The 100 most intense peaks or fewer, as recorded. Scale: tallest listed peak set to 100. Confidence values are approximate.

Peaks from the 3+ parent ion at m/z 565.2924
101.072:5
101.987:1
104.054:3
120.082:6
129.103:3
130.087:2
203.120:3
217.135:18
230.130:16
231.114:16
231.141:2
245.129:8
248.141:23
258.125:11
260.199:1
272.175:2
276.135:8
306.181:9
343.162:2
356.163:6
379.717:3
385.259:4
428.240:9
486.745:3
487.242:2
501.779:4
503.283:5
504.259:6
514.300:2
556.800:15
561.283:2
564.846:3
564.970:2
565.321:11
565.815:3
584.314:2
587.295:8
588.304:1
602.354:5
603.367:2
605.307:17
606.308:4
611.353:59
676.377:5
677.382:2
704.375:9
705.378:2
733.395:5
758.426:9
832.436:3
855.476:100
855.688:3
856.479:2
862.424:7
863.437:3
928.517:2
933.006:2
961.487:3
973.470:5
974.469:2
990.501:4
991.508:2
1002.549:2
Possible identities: {"RFAETVQEMVNELK": "99%"}
Chemical formula: C73H120N20O24S | Precursor mass error: +2.9 ppm | Explained intensity: 23% | Cleavages seen: 8 of 13 | Protein match: F420-non-reducing hydrogenase iron-sulfur subunit (SAMN02745219_00996, A0A1M6DTT7) | Position in protein: 13-26
Fragment matches: 260.199 is y(2); 503.283 is y(4); 602.354 is y(5); 733.395 is y(6); 990.501 is y(8); 504.259 is b(4); 605.307 is b(5); 704.375 is b(6); 832.436 is b(7); 961.487 is b(8); 129.103 is y(1)-H2O; 130.087 is y(1)-NH3; 973.470 is y(8)-NH3; 486.745 is y(8)-H2O(2+); 587.295 is b(5)-H2O; 676.377 is a(6); 343.162 is internal-VNE; 101.072 is immonium Q; 104.054 is immonium M; 120.082 is immonium F; 487.242 is y(8)-H2O(2+) M+1; 588.304 is b(5)-H2O M+1; 606.308 is b(5) M+1; 677.382 is a(6) M+1; 705.378 is b(6) M+1; 974.469 is y(8)-NH3 M+1; 991.508 is y(8) M+1

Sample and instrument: Origin (species): Desulfofundulus sp. TPOSR. The study asks which enzymes a newly isolated thermophilic sulfate reducer uses to oxidise methanol, since its methyl transferase operon is incomplete. Cells were grown with sulfate and methanol, ethanol or lactate as electron donor, in medium with or without cobalt and vitamin B12, and whole-cell proteomes were compared by label-free quantification. The peptides come from proteins digested with trypsin. The instrument in this experiment was Orbitrap Exploris 480; ions were fragmented by HCD.